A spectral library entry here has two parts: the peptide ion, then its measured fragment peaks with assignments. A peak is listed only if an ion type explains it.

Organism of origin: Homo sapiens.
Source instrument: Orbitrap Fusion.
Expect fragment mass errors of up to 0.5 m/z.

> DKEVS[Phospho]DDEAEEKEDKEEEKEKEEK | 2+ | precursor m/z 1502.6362
533.2  2 y(4)
662.3  3 y(5)
771.2  2 b(7)-H3PO4
1100.3  1 b(10)-H3PO4
1305.6  3 y(10)
1306.7  2 y(10) isotope
1332.4  3 y(22)-H3PO4++
1396.4  8 y(23)-H3PO4++
1436.2  5 y(23)-H2O++
1444.8  21 y(23)++
1453.9  100 p-H3PO4++
Certainty: 0.99

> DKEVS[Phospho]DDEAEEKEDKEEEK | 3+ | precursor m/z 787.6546
226.1  38 b(2)-H2O
244.1  32 b(2)
276.1  18 y(2)
355.2  11 b(3)-H2O
373.1  33 b(3)
387.2  10 y(3)-H2O
517.8  14 y(8)++
534.1  10 y(4)
582.3  8 y(9)++
662.3  15 y(5)
746.9  15 y(12)++
749.3  47 y(18)+++
755.2  100 p-H3PO4+++
777.2  14 y(6)
896.4  34 y(15)-H3PO4++
906.4  26 y(7)
1010.6  74 y(17)-H3PO4++
1034.4  14 y(8)
1035.4  9 y(8) isotope
1163.5  10 y(9)
Certainty: 0.99

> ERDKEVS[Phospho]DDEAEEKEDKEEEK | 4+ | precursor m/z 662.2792
258.2  9 a(2) or y(2)-H2O
276.1  10 y(2)
401.1  4 b(3)
405.2  5 y(3)
471.2  8 b(8)-H3PO4++
529.3  10 b(4)
534.2  4 y(4)
593.2  5 b(10)-H3PO4++
628.7  11 b(11)-H3PO4++
633.6  38 b(10)-H2O++ or b(10)-NH3++
638.1  100 p-H3PO4++++
658.2  15 b(5)
659.3  4 b(5) isotope
693.5  9 b(12)-H3PO4++
746.9  6 y(12)++
777.3  8 y(6)
778.4  4 y(6) isotope
801.6  8 b(20)-H3PO4+++
804.4  9 y(13)++
888.4  9 y(7)-H2O
906.4  10 y(7)
1034.5  4 y(8)
Certainty: 0.99